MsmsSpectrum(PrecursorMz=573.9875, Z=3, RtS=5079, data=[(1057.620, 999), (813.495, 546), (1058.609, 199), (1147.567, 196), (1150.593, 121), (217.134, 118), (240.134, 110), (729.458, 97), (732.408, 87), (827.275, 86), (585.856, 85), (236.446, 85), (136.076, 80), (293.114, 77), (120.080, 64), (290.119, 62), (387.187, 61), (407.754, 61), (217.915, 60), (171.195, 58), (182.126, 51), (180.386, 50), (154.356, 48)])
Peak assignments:
813.50 y7
1057.62 y9
585.86 y10++
387.19 b4
240.13 b3-H2O
293.11 int. EY
120.08 imm. F
136.08 imm. Y
Peptide: GSIEYIPFPDKLKGR
Est. probability: 90%
Runners-up: none
Modifications: none
Mass error: +3.0 ppm
Intensity explained: 59%
Cleavages seen: 4 of 14
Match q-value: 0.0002
Observed mass: 1718.941 Da
Order taken from the database: G1-E4, P7-F8, P9-R15

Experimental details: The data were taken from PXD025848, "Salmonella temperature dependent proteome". The biological source of the sample is Salmonella enterica subsp. enterica serovar Typhimurium str. 14028S. Sample conditions: strain: 14028s (NCTC 12023); genotype: wild type; material: whole cell lysate; treatment: growth temperature 20 °C; medium: LB medium. Peptides were generated by digestion with trypsin. Mass spectrometer: Q Exactive.